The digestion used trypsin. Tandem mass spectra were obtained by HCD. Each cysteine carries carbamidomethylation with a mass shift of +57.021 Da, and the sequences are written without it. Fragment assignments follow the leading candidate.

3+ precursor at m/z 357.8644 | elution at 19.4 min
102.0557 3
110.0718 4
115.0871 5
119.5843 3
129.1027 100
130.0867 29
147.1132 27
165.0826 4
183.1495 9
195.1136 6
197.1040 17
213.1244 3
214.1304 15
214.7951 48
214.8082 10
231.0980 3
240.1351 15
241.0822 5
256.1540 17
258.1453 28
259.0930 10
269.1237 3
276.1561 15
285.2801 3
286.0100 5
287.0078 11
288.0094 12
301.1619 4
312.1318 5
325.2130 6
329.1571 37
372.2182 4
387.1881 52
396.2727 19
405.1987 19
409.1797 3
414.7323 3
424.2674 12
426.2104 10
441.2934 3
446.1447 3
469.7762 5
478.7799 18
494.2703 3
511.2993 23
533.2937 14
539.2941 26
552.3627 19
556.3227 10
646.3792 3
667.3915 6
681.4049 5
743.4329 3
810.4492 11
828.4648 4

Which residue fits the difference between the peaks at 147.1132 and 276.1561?
The residue mass of glutamate (E) is 129.0426, which matches the gap of 129.0429.

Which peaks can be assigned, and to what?
147.1132 -> y1; 276.1561 -> y2; 405.1987 -> y3; 533.2937 -> y4; 646.3792 -> y5; 743.4329 -> y6; 372.2182 -> y6++; 478.7799 -> y8++; 329.1571 -> b3; 165.0826 -> b3++; 426.2104 -> b4; 539.2941 -> b5; 667.3915 -> b6; 129.1027 -> y1-H2O; 130.0867 -> y1-NH3; 258.1453 -> y2-H2O; 387.1881 -> y3-H2O; 469.7762 -> y8-H2O++; 312.1318 -> b3-NH3; 409.1797 -> b4-NH3; 301.1619 -> a3; 511.2993 -> a5; 214.1304 -> internal GR; 231.0980 -> internal EE-CO; 241.0822 -> internal EE-H2O; 259.0930 -> internal EE; 424.2674 -> internal GRPL; 102.0557 -> imm E

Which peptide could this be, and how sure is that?
* N[+0.9840]GRPLKEEK [very strong]

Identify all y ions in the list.
y1, y2, y3, y4, y5, y6 and y8.

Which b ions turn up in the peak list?
b3, b4, b5 and b6.

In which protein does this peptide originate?
Cell surface glycoprotein MUC18 (MCAM, P43121, Homo sapiens), residues 177 to 185.

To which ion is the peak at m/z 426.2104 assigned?
The peak at m/z 426.2104 is assigned to b4, which represents the first 4 residues (NGRP), charge 1+.